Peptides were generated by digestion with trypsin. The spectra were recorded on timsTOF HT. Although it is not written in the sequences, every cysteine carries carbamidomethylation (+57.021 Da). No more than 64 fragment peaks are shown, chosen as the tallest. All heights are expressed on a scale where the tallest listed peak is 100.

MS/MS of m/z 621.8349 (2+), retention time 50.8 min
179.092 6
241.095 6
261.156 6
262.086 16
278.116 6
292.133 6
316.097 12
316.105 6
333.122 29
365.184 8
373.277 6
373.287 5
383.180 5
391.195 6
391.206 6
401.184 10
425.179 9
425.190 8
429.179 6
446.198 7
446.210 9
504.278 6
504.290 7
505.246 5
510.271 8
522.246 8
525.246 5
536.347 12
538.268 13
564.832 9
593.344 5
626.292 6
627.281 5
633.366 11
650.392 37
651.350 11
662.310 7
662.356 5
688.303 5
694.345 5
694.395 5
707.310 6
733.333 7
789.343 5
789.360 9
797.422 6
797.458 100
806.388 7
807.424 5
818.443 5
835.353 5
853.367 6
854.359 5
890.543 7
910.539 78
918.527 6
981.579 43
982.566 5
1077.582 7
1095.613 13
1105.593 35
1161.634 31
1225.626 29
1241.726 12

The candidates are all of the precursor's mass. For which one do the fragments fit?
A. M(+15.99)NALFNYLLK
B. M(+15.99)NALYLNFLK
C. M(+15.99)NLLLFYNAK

Which one? A, M(+15.99)NALFNYLLK.

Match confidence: 0.99
Fragment matches: b2 (262.086), b3-NH3 (316.097), b3 (333.122), y3 (373.277), int NYL (391.195), int FNY (425.179), b4-NH3 (429.179), b4 (446.210), int NYLL (504.278), y4 (536.347), int LFNY (538.268), y5-NH3 (633.366), y5 (650.392), b6 (707.310), y6 (797.458), b7-CH4SO (806.388), b7-NH3 (853.367), y7 (910.539), y8 (981.579), y9 (1095.613)